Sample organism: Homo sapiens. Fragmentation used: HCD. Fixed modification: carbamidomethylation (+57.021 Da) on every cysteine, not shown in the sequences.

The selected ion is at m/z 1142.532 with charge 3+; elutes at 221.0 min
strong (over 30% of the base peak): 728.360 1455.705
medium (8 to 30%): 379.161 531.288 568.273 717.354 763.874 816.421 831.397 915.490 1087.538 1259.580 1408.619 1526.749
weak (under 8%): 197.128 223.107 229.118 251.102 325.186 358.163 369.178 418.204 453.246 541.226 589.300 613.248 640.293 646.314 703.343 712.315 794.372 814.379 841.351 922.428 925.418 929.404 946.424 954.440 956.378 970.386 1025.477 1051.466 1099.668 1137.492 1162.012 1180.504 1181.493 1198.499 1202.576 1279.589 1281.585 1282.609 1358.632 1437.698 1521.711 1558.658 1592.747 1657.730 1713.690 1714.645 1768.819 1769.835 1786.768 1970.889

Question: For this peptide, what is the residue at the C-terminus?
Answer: Residue: arginine (R).

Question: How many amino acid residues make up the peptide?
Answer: Peptide length = 31 residues.

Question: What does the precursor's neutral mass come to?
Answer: 3424.574 Da, the result of (m/z minus 1.00728) times 3.

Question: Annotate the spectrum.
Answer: 418.204 is y3 +QDR, 531.288 is y4 +I, 646.314 is y5 +D, 717.354 is y6 +A, 816.421 is y7 +V, 915.490 is y8 +V, 1087.538 is y10 +GD, 1202.576 is y11 +D, 1259.580 is y12 +G, 1455.705 is y14 +PV, 728.360 is y14++, 1526.749 is y15 +A, 763.874 is y15++, 251.102 is b2 +SY, 379.161 is b3 +Q, 589.300 is b5 +PL, 703.343 is b6 +N, 831.397 is b7 +Q, 946.424 is b8 +D, 1558.658 is b13, 1657.730 is b14 +V, 1786.768 is b15 +E, 1970.889 is b17 +LA, 1437.698 is y14-H2O, 814.379 is b7-NH3, 929.404 is b8-NH3, 1025.477 is b9-H2O, 223.107 is a2, 197.128 is int. PV, 229.118 is int. EV, 325.186 is int. PLN, 358.163 is int. EEV, 369.178 is int. PVGD, 453.246 is int. QPLN, 541.226 is int. PVGDGD, 568.273 is int. PLNQD, 613.248 is int. PEQEE, 712.315 is int. PEQEEV

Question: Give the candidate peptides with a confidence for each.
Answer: SYQPLNQDPEQEEVELAPVGDGDVVADIQDR
Posterior probability: 0.99

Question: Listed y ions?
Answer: y3, y4, y5, y6, y7, y8, y10, y11, y12, y14 and y15.

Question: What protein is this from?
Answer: Male-enhanced antigen 1 (MEA1, Q16626), residues 69 to 99.

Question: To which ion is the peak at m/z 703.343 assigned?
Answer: m/z 703.343 = b6; the first 6 residues (SYQPLN), charge 1+.